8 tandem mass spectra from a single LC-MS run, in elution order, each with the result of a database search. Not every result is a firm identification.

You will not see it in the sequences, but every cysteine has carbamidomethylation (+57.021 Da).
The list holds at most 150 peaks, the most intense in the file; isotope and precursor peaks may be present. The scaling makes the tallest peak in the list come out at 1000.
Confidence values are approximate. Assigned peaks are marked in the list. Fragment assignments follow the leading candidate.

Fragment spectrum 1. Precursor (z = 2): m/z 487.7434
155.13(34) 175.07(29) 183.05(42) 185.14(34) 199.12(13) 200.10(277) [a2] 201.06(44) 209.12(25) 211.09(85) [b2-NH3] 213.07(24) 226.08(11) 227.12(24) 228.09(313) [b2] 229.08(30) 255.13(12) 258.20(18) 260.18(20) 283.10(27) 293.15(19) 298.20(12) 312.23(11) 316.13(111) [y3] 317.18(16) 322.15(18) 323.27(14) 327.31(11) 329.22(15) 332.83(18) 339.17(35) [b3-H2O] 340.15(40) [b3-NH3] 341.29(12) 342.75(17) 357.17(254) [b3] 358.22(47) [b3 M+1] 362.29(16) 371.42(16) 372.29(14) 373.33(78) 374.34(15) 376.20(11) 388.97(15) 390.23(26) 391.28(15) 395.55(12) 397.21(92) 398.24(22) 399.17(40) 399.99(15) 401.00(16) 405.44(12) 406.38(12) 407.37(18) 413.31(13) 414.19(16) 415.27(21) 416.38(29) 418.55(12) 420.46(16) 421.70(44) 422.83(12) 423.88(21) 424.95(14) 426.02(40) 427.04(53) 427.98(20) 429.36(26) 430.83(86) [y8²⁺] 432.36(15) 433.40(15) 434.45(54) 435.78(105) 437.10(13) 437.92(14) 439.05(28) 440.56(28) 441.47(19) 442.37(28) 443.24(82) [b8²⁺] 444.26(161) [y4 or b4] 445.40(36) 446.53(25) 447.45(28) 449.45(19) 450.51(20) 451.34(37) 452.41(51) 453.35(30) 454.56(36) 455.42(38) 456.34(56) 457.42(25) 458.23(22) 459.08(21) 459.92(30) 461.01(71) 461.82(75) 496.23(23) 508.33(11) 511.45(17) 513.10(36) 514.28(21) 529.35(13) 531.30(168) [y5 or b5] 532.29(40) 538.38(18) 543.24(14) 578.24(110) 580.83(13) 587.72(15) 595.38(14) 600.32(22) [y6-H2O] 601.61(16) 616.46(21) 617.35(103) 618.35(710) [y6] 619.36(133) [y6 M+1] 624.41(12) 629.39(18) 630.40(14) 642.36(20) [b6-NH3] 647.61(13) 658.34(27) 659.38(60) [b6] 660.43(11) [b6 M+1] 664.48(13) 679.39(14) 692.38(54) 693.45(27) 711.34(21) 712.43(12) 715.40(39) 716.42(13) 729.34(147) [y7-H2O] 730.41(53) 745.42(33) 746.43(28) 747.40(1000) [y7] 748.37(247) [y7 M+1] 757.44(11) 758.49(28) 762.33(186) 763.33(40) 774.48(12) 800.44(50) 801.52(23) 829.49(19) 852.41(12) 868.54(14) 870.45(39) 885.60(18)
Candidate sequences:
#1 NLESSKPEA - near certain, 99%

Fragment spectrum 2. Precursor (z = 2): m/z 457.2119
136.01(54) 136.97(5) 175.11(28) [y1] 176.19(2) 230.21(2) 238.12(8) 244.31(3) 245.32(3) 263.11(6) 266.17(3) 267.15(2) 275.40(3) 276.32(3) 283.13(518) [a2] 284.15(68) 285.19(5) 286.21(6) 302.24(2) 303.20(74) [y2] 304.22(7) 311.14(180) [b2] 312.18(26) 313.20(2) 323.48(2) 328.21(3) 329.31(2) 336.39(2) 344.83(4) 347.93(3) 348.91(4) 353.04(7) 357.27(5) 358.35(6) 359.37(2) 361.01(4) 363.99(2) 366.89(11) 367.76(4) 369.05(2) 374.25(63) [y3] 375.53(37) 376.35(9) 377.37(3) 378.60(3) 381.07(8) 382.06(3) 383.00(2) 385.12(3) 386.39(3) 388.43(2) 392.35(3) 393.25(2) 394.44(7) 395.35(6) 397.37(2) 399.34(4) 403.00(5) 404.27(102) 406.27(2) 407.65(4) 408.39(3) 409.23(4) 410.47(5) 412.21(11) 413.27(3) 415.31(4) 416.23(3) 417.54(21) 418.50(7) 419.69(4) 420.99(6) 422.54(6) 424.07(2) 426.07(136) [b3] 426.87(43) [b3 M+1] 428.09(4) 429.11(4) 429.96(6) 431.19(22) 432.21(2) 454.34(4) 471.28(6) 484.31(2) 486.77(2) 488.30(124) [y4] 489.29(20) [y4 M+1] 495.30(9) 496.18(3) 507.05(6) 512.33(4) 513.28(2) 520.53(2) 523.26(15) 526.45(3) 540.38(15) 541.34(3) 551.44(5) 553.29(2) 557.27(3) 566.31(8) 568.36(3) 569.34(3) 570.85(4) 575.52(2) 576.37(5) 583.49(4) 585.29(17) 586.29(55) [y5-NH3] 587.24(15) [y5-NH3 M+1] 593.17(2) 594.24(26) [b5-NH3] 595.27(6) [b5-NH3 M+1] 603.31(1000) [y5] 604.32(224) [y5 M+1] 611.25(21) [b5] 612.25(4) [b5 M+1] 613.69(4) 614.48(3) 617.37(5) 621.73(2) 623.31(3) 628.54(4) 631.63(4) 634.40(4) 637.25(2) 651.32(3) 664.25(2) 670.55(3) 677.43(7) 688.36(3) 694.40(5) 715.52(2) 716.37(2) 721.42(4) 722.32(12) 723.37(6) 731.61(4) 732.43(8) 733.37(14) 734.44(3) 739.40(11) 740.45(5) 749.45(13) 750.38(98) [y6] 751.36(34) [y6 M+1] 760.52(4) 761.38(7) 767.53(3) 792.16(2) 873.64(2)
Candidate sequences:
#1 YFDNAQR - near certain, 99%

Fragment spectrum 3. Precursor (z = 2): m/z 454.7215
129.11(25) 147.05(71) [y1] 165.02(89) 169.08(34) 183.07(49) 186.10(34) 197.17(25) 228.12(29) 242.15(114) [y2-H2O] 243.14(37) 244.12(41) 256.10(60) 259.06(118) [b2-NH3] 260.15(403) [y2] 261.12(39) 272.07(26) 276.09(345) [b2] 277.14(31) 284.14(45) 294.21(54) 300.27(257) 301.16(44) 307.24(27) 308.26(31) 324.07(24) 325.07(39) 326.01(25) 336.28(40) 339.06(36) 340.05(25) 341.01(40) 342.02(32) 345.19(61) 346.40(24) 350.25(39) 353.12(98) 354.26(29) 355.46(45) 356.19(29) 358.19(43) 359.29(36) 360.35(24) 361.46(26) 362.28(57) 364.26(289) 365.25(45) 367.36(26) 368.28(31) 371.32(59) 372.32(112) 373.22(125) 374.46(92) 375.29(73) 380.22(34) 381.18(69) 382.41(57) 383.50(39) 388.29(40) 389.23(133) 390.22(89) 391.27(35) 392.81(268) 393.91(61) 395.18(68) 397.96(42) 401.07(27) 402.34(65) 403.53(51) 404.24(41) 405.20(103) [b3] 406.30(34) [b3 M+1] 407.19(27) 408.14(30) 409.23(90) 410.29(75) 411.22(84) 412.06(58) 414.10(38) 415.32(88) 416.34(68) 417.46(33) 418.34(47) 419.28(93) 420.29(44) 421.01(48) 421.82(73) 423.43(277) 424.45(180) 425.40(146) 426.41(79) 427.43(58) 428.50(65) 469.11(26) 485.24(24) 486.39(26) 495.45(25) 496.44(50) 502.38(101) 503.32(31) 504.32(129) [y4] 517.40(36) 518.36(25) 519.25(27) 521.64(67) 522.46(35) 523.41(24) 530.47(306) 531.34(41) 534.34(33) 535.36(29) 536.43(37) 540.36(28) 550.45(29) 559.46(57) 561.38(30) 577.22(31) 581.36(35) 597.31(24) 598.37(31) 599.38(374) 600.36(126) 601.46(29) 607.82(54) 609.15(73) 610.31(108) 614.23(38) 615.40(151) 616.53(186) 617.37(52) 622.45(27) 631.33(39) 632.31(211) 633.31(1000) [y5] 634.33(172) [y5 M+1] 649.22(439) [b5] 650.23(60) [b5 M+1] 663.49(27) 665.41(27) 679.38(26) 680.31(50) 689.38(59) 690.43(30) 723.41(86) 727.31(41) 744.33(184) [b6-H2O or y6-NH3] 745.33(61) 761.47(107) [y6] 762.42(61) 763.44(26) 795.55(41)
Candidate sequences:
#1 FQEEDLK - near certain, 99%

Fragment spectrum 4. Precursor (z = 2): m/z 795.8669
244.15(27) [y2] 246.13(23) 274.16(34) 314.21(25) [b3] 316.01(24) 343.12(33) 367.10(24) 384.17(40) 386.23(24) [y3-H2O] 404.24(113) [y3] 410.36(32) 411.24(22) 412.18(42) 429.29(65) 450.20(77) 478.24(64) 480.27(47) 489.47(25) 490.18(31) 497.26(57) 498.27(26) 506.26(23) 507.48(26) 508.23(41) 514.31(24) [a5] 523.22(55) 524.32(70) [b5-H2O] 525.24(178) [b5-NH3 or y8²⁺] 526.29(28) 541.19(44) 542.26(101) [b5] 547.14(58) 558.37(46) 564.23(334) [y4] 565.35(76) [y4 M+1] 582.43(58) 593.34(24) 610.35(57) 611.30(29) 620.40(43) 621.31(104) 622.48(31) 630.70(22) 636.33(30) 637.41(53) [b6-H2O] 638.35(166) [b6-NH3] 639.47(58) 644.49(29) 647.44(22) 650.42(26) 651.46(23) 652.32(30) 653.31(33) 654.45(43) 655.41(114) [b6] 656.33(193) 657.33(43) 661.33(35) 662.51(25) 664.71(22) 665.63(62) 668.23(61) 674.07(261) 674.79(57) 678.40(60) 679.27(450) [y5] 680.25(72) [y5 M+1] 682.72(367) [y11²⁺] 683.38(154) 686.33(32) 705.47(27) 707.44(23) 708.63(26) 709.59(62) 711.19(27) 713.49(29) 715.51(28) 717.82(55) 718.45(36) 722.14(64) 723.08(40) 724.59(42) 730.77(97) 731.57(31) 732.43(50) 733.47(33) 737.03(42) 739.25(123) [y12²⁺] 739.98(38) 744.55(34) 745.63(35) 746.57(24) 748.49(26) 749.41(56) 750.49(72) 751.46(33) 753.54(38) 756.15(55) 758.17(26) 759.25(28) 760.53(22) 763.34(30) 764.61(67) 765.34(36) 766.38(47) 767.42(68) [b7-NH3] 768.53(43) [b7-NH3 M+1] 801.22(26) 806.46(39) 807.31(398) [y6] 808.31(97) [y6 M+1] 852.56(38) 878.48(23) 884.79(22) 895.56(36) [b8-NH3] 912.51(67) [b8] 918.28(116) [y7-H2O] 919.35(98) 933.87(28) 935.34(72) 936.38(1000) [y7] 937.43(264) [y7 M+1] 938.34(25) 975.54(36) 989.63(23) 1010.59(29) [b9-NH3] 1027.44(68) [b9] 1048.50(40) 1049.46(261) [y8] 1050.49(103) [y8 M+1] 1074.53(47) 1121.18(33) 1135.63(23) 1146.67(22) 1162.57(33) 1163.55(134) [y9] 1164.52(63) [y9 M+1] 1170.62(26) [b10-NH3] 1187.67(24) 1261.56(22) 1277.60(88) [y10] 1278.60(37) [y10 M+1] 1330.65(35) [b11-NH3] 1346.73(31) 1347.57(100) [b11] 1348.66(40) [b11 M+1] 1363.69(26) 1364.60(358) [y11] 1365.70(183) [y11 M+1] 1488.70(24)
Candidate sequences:
#1 IISNNLEQN[Deamidated]CCPK - near certain, 98%

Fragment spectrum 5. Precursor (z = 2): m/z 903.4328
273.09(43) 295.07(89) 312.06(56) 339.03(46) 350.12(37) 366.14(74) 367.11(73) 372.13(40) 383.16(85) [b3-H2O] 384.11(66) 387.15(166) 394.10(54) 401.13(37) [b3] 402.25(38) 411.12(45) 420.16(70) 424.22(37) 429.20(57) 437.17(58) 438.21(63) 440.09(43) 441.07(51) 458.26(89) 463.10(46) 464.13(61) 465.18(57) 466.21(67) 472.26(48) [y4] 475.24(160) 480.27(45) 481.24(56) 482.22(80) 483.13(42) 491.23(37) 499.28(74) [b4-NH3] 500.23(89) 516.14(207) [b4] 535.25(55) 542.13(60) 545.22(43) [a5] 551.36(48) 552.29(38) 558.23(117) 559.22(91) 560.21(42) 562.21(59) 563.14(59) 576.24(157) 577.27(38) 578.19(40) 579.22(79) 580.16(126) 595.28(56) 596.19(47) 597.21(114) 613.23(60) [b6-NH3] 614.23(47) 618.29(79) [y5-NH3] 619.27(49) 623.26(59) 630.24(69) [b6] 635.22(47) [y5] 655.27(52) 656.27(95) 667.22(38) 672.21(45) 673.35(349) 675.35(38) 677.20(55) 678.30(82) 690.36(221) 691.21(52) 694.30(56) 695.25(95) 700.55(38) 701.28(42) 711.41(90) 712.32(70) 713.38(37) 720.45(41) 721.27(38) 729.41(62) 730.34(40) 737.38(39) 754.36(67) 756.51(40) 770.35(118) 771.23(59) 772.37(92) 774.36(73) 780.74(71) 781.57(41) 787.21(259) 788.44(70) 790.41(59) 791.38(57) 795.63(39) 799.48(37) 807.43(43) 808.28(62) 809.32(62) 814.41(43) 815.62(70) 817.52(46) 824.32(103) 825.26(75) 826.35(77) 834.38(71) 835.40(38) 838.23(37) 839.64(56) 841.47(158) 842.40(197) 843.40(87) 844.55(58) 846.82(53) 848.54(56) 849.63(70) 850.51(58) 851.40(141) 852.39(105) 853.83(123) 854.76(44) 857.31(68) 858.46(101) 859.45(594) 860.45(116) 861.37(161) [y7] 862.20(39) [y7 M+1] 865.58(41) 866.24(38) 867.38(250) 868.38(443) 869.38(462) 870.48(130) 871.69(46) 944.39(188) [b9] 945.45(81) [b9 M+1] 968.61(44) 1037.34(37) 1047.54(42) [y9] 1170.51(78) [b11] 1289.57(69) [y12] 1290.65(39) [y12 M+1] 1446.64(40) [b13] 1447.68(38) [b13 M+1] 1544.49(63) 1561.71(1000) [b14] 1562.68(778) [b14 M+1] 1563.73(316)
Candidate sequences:
#1 FRPDGGQGEPEYLDPK isolated at M+1 - likely, 80%
#2 anything else - long shot, 20%

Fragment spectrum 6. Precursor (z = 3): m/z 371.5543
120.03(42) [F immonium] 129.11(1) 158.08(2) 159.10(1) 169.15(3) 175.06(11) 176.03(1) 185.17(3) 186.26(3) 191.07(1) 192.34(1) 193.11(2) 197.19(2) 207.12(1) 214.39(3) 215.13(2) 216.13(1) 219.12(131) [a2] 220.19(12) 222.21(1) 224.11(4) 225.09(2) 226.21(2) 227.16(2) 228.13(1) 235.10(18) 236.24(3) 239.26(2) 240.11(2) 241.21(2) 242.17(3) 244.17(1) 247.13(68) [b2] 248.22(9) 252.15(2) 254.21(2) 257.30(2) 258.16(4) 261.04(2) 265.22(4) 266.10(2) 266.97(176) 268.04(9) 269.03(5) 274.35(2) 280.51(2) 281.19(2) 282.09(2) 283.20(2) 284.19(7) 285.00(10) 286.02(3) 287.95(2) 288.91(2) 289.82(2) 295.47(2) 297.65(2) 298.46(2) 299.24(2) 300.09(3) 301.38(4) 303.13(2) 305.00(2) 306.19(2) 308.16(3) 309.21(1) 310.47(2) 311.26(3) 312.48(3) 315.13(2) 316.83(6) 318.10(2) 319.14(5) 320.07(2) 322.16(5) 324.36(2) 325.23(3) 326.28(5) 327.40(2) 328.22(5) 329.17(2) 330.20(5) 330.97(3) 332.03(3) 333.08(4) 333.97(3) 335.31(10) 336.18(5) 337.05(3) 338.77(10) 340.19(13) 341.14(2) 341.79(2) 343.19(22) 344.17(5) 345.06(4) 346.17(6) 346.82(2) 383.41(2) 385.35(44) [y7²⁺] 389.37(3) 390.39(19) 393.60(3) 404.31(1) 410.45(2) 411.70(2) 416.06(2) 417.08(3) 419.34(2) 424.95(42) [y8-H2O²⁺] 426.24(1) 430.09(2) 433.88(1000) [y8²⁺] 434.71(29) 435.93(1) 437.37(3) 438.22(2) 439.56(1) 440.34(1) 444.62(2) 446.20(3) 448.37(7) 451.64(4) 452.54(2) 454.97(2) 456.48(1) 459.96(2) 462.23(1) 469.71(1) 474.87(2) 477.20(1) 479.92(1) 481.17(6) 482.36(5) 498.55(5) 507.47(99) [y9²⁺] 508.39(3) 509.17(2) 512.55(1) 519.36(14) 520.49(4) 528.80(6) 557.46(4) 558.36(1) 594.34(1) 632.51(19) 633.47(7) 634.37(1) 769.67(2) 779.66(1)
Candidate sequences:
#1 VFPHLALTSK - near certain, 99%

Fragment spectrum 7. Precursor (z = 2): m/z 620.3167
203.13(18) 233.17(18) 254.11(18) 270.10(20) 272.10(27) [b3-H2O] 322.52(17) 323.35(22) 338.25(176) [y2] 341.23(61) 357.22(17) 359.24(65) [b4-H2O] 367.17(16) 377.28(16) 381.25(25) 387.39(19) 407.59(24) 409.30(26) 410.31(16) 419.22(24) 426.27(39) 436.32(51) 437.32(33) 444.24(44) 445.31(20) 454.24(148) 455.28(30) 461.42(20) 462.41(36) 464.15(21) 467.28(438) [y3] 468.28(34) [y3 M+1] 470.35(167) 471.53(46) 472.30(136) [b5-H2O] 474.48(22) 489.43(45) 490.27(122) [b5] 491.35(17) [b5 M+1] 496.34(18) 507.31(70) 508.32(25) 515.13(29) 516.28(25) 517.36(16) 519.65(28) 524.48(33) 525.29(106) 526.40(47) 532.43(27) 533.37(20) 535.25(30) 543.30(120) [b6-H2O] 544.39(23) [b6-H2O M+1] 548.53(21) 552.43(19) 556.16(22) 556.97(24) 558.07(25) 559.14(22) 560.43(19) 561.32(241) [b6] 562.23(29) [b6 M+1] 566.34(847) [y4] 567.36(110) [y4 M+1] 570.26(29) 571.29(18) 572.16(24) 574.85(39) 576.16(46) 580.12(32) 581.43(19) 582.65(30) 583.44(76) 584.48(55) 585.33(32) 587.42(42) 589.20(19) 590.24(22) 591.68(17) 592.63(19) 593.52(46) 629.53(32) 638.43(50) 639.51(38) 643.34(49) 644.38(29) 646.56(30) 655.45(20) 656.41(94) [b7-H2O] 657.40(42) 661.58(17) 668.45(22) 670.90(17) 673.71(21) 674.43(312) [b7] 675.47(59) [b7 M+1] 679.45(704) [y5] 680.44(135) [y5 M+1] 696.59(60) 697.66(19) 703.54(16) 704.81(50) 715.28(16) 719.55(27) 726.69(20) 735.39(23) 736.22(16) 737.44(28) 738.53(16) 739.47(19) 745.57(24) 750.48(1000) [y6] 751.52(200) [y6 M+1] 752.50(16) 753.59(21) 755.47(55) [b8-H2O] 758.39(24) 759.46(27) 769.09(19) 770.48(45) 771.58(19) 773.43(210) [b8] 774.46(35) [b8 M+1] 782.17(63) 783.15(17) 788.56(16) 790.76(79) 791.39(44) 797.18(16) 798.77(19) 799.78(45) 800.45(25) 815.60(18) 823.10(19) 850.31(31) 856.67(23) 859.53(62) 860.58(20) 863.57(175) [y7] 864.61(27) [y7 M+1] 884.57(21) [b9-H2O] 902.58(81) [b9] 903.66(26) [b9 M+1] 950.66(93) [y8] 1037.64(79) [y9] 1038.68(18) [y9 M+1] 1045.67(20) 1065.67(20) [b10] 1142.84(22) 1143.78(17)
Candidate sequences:
#1 N[Deamidated]SSSLAIVEYR - near certain, 99%

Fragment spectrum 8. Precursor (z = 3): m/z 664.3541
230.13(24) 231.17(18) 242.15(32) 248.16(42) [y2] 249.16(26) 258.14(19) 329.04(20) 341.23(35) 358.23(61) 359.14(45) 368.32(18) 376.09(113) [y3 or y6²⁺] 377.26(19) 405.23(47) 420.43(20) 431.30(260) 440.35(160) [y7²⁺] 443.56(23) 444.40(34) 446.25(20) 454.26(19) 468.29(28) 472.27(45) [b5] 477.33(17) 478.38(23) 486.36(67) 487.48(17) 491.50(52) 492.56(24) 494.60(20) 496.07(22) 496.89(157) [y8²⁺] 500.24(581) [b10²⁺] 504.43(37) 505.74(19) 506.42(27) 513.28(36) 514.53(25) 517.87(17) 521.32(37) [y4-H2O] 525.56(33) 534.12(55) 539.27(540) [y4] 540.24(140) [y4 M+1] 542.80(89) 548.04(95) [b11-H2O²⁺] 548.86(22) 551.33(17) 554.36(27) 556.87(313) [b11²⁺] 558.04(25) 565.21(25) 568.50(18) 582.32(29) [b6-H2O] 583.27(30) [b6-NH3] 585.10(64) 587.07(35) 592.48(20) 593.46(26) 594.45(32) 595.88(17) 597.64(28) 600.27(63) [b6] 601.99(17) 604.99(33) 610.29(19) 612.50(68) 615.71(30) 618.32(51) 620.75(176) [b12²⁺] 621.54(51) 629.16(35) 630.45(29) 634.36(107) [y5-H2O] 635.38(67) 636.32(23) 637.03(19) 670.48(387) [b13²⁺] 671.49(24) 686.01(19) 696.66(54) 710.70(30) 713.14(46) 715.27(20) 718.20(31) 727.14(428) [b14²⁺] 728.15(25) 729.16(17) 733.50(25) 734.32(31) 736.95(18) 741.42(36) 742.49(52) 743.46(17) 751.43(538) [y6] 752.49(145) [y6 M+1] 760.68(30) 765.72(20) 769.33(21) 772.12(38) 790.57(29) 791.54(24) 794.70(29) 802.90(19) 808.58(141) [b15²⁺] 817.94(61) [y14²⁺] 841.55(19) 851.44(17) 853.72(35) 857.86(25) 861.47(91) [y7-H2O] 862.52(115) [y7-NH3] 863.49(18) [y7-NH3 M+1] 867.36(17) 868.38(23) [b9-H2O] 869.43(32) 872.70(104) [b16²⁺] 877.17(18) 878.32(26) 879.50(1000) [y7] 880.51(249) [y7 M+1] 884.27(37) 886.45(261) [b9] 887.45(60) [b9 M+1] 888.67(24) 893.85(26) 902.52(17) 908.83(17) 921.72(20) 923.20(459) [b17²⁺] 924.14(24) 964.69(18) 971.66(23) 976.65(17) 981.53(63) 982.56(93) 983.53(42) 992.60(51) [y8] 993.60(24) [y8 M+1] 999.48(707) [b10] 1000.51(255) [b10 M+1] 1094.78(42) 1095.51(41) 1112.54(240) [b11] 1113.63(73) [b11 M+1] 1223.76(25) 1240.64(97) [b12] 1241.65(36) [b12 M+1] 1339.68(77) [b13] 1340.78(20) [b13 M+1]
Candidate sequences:
#1 IGSVDQN[Deamidated]GNLIQVIYQTK - likely, 80%
#2 IGSVDQNGN[Deamidated]LIQVIYQTK - long shot, 15%
These differ only in where the modification sits.

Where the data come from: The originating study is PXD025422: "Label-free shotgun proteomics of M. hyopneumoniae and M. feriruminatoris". Species listed for the study: Mesomycoplasma hyopneumoniae 232 and Mycoplasma feriruminatoris. The sample: strain: 232; material: cells; medium: Hayflick medium without glucose with 0.5% sodium pyruvate; time: 48 h growth. Digestion of the proteins employed trypsin. The measurements used LTQ Orbitrap Velos as the mass spectrometer and CID for fragmentation. The fragment scans are low resolution (about ±0.5 m/z).